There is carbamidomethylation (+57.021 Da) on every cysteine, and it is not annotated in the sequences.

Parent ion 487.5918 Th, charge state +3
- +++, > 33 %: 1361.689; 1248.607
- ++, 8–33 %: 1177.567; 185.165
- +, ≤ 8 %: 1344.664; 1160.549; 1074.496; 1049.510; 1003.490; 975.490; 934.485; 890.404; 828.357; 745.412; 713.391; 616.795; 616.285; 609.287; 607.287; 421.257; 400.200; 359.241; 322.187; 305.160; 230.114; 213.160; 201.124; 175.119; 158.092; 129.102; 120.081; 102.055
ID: VLAQDRNNEVFR [near certain, 99%]
Modifications: none
Calculated monoisotopic mass: 1459.7532 Da
Precursor error: +0.3 ppm
Matched intensity: 84%
Bonds covered: 8 of 11
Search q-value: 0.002
From protein: Vitellogenin (NEMVEDRAFT_v1g205229, A7S177)
Location: 1348-1359
Neutral mass: 1459.754 Da
Peptide ends: one end was not made by the enzyme
Order taken from the database: R6-E9
Ion assignments: y_10 = 1248.607; y_11 = 1361.689; a_2 = 185.165; y_9 = 1177.567; y_7 = 934.485; y_1 = 175.119; b_2 = 213.160; y_8 = 1049.510; y_9-NH3 = 1160.549; Imm-F = 120.081; y_3 = 421.257; y_2 = 322.187; y_2-NH3 = 305.160; y_11-NH3 = 1344.664; y_1-NH3 = 158.092; Imm-E = 102.055

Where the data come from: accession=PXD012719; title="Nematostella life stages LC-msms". Organism of origin: Nematostella vectensis. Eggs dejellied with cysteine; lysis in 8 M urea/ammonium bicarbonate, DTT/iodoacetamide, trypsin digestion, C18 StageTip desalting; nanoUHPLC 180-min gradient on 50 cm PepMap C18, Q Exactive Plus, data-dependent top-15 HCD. Cleaved with trypsin. Charge deconvolution was applied to those fragments whose charge was readable.